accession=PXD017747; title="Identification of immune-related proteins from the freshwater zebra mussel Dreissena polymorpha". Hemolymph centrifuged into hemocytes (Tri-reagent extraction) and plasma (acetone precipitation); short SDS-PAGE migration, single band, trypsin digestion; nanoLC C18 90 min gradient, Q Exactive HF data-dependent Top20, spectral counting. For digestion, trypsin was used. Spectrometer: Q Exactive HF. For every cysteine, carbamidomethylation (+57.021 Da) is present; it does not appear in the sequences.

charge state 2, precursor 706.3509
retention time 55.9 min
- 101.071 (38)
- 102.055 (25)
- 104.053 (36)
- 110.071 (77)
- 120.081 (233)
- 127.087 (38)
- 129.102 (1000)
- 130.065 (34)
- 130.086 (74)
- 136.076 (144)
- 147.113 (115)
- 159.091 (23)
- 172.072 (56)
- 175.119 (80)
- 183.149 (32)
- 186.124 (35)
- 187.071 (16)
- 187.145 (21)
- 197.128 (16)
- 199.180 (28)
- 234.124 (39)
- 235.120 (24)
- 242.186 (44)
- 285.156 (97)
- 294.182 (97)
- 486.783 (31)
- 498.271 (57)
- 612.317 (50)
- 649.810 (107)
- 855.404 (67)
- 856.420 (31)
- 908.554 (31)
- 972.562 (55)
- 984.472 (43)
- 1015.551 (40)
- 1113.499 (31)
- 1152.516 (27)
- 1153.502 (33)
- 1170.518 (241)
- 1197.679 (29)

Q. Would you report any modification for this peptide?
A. Negative.

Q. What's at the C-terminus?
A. Lysine [K].

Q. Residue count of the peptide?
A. The peptide is 12 residues long.

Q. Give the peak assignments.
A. 129.102 -> y1-H2O, 1170.518 -> y10, 120.081 -> imm(F), 147.113 -> y1, 649.810 -> y11 2+, 294.182 -> y2, 130.086 -> y1-NH3, 855.404 -> y7, 498.271 -> y4, 612.317 -> y5, 242.186 -> b2, 984.472 -> y8, 1153.502 -> y10-NH3, 1113.499 -> y9, 1152.516 -> y10-H2O, 102.055 -> imm(E), 159.091 -> imm(W)

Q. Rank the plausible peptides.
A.
1. IKGEEGWNGFFK | 0.99

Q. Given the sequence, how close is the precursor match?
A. The theoretical m/z is 706.3539, which gives an error of -4.2 ppm.